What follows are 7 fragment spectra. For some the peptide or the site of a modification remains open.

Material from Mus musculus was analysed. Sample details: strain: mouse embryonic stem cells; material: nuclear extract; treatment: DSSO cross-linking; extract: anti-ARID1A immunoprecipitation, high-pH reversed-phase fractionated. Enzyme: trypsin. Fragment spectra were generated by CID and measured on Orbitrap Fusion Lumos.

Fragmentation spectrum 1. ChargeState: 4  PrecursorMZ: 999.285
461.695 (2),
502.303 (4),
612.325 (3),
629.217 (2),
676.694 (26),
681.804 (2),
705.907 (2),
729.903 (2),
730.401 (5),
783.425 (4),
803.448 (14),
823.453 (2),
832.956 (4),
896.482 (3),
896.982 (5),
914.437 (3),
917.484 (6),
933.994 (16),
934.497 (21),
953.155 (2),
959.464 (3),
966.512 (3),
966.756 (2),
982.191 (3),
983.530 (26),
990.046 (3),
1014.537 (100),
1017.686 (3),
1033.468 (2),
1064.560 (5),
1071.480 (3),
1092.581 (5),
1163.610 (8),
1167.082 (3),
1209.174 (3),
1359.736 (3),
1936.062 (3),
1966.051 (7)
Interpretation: MGLPPPPIPPPPPLSSSFGVPPPPPGIHYQHLMPPPPR selected as M+1, 0.60 or another sequence or form, 0.40
Peak labels:
internal-PPPPI: 502.303
y18³⁺: 676.694
b8: 803.448
y16²⁺: 917.484
y18²⁺: 1014.537
y20²⁺: 1092.581
b20: 1966.051

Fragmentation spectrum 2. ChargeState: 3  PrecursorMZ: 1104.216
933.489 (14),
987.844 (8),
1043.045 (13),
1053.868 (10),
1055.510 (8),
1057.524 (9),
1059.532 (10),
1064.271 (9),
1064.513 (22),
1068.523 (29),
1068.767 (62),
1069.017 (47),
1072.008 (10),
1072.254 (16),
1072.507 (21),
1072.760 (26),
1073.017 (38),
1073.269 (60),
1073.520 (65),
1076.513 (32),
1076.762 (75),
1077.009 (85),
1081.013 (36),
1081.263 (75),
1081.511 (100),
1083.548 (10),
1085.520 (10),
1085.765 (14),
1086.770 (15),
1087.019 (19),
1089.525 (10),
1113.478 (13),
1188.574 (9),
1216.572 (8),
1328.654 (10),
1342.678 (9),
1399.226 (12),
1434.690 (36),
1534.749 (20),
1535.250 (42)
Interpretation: IQSLPDLSRLPNVTGSHMHLPFAGDIYSED selected as M+1, 0.60 or another sequence or form, 0.40
Peak labels:
y10: 1113.478
y24²⁺: 1328.654
b25²⁺: 1342.678
b26²⁺: 1399.226
y26²⁺: 1434.690
y28²⁺: 1534.749
y28²⁺ iso1: 1535.250

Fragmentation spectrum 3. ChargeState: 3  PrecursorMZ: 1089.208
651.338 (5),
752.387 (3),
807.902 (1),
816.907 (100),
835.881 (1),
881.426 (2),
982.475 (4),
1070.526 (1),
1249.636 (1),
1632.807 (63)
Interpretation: GDSPASSKPVSINYKTEIDKPSQM(+15.99)QVTDVQ, 0.30 or another sequence or form, 0.70
Peak labels:
b16-H2O²⁺: 807.902
b16²⁺: 816.907
b17²⁺: 881.426
y18²⁺: 1070.526
b16: 1632.807

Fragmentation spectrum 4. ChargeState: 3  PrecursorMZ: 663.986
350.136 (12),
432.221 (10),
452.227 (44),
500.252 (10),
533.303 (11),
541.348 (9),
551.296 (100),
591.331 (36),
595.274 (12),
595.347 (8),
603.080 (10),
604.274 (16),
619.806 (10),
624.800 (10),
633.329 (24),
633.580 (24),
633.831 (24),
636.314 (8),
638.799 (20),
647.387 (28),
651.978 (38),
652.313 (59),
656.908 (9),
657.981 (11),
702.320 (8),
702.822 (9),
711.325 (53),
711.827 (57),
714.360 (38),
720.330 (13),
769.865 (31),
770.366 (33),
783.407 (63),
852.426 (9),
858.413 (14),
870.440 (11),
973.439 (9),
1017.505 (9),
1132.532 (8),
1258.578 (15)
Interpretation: (+27.99)-ELYHVISFDGSYVNYR, 0.30 or another sequence or form, 0.70
Peak labels:
internal-SFD: 350.136
y3: 452.227
b8-H2O²⁺: 500.252
y4: 551.296
y10²⁺: 604.274
b11²⁺: 638.799
b5-H2O: 652.313
prec-H2O³⁺: 657.981
b12-H2O²⁺: 711.325
b12-H2O²⁺ iso1: 711.827
y5: 714.360
b12²⁺: 720.330
b13²⁺: 769.865
y13-NH3²⁺: 770.366
b6: 783.407
b7-H2O: 852.426
y7: 858.413
b7: 870.440
y8: 973.439
b8: 1017.505
b9: 1132.532
b11-H2O: 1258.578

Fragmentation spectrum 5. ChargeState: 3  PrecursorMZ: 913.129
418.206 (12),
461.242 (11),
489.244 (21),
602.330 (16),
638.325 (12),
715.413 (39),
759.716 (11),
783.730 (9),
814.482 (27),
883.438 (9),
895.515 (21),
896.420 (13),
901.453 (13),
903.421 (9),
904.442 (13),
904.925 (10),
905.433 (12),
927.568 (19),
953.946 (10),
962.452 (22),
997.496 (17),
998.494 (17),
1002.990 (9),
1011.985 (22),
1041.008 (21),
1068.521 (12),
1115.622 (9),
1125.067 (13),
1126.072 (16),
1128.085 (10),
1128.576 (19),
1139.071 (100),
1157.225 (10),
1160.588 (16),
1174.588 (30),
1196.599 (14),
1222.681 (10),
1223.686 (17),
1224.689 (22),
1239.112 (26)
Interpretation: FLEAPVSGNQQLSNDGMLVILAAGDR with a sodium ion in place of a proton (+21.982 Da); the site is not settled, 0.40 or another sequence or form, 0.60
Peak labels:
y4: 418.206
b4: 461.242
y5: 489.244
y6: 602.330
y7: 715.413
y8: 814.482
y9: 927.568
y19²⁺: 997.496
y20²⁺: 1041.008
y11: 1115.622
y22²⁺: 1139.071
y23²⁺: 1174.588
y24²⁺: 1239.112

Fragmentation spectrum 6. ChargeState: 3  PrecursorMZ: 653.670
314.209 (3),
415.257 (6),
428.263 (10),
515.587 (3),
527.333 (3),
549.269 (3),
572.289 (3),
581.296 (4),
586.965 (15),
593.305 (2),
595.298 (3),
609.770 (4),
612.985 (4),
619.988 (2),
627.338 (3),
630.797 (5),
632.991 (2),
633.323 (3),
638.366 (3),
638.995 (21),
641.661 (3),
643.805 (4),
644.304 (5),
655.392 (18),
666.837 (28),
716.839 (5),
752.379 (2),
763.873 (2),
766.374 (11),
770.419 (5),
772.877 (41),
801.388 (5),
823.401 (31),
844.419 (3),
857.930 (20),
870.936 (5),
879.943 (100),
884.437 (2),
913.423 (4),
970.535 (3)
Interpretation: no confident match

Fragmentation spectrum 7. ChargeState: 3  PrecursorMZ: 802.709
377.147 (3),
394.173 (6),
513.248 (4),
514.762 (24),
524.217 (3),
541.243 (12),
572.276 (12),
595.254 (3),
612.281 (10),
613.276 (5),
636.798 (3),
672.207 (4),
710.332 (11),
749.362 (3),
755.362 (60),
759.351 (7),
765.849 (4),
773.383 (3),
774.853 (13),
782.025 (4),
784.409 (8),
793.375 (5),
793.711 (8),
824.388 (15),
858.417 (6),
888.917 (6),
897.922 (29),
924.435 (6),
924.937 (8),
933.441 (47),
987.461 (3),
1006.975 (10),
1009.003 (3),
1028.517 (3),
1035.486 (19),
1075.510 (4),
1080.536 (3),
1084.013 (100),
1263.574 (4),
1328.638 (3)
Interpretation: (+27.99)-NPPGFAFVEFEDPRDAEDAVR, 0.80 or another sequence or form, 0.20
Peak labels:
b4-NH3: 377.147
b4: 394.173
a5: 513.248
y9²⁺: 514.762
b5-NH3: 524.217
b5: 541.243
y10²⁺: 572.276
b6-NH3: 595.254
b6: 612.281
y11²⁺: 636.798
y12²⁺: 710.332
y20³⁺: 755.362
b7: 759.351
y13-H2O²⁺: 765.849
y13²⁺: 774.853
y14²⁺: 824.388
b8: 858.417
y15-H2O²⁺: 888.917
y15²⁺: 897.922
y16-H2O²⁺: 924.435
y16-H2O²⁺ iso1: 924.937
y16²⁺: 933.441
b9: 987.461
y17²⁺: 1006.975
y9: 1028.517
y18²⁺: 1035.486
y19²⁺: 1084.013
b11: 1263.574